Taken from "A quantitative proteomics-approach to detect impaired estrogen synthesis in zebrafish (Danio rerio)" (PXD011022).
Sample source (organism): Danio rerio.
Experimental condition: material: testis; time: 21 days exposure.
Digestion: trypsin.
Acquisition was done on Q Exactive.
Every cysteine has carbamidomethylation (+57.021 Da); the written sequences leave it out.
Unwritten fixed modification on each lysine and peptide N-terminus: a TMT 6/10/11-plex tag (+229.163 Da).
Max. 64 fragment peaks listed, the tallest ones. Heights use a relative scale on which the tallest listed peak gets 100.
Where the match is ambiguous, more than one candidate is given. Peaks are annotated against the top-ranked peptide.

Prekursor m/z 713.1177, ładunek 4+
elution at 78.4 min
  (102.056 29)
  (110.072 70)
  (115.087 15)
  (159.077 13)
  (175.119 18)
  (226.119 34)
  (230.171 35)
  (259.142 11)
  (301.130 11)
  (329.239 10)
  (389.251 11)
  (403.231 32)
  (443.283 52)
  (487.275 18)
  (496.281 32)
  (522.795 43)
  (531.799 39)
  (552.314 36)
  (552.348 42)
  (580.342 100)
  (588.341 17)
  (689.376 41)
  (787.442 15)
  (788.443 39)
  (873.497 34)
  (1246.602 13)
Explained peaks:
175.119 → y1 +R
389.251 → y3 +LT
552.314 → y4 +Y
689.376 → y5 +H
873.497 → y7 +AL
1246.602 → y10 +DEE
329.239 → b1 +V
443.283 → b2 +N
580.342 → b3 +H
403.231 → b5²⁺ +PQ
496.281 → b7²⁺ +VS
531.799 → b8²⁺ +A
588.341 → b9²⁺ +L
259.142 → y2-NH3
787.442 → b5-H2O
487.275 → b7-H2O²⁺
522.795 → b8-H2O²⁺
552.348 → a3
159.077 → int. SA
226.119 → int. PQ
301.130 → int. HY
102.056 → immonium E
110.072 → immonium H
230.171 → tag ion
Possible identities:
#1 VNHPQVSALLGEEDEEALHYLTR | high
Elemental formula: C122[13C]4H198N33[15N]O41 | Calculated mass: 2848.4558 Da | Bond coverage: 13 of 22 | Measured neutral mass: 2848.442 Da | Specificity: one end was not made by the enzyme | Stretches of unproven order: P4-Q5, V6-S7, L10-E13, D14-E16, A17-L18, L21-T22